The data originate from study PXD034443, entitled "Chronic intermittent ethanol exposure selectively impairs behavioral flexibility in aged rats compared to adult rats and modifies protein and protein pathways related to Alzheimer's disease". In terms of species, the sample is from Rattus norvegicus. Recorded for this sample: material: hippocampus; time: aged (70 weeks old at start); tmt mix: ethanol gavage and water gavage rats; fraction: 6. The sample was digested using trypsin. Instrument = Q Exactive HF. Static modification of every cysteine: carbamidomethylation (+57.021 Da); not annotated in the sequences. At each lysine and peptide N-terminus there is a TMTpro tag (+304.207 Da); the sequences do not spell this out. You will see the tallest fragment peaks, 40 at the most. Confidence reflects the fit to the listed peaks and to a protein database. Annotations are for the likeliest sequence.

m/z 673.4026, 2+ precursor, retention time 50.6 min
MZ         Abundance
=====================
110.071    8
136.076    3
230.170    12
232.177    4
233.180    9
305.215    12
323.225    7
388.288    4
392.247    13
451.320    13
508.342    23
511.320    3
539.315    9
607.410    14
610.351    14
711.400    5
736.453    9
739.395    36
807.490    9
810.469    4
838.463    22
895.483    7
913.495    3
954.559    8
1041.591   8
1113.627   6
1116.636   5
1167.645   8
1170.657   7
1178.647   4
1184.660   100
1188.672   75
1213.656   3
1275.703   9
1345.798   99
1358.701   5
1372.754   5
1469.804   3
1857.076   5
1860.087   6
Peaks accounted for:
451.320 y1
508.342 y2
607.410 y3
736.453 y4
807.490 y5
954.559 y6
392.247 b1
539.315 b2
610.351 b3
739.395 b4
838.463 b5
895.483 b6
511.320 a2
711.400 a4
810.469 a5
1345.798 p
305.215 intact tag
ID: SFAEVGK
Confidence: 0.99
Molecular formula: C49[13C]14H102N10[15N]4O17
Theoretical neutral mass: 1344.7898 Da
Precursor error: +0.6 ppm
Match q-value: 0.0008
Organism: Rattus norvegicus
Neutral mass: 1344.791 Da
Residues the ladder does not order: none